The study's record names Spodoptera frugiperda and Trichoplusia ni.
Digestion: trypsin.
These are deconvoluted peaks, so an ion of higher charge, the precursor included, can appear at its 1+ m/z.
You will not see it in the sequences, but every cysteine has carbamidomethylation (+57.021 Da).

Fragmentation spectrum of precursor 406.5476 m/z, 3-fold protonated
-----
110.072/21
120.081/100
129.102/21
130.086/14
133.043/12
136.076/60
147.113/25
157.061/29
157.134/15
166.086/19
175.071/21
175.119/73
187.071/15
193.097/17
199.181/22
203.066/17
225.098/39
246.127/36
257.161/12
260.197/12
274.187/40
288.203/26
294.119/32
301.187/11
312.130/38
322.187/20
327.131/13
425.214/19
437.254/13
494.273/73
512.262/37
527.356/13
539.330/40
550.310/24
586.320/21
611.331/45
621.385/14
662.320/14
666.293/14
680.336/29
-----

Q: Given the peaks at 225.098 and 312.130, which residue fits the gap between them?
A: The spacing comes out at 87.032. That corresponds to serine (S), residue mass 87.032.

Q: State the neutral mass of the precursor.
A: It comes to 1216.621 Da, via (m/z − 1.00728) × 3.

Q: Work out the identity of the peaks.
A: 110.07 immonium H | 136.08 immonium Y | 175.12 y1 | 187.07 int. GE | 225.10 b2 | 257.16 y2-17 | 274.19 y2 | 294.12 b3-18 | 312.13 b3 | 425.21 b4 | 437.25 y3 | 494.27 y4 | 662.32 y6-18 | 680.34 y6

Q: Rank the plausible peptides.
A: SHSILGEGYVR
Chance of being right: 99%
Not ruled out: none close

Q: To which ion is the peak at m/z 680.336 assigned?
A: m/z: 680.336 | Ion: y6 | Description: the last 6 residues (GEGYVR), charge 1+

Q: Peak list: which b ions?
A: b2, b3 and b4.

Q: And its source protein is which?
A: SFRICE_007681 (SFRICE_007681, A0A2H1V1W5, Spodoptera frugiperda), residues 32 to 42; the same sequence is also encoded elsewhere (other genes: 2).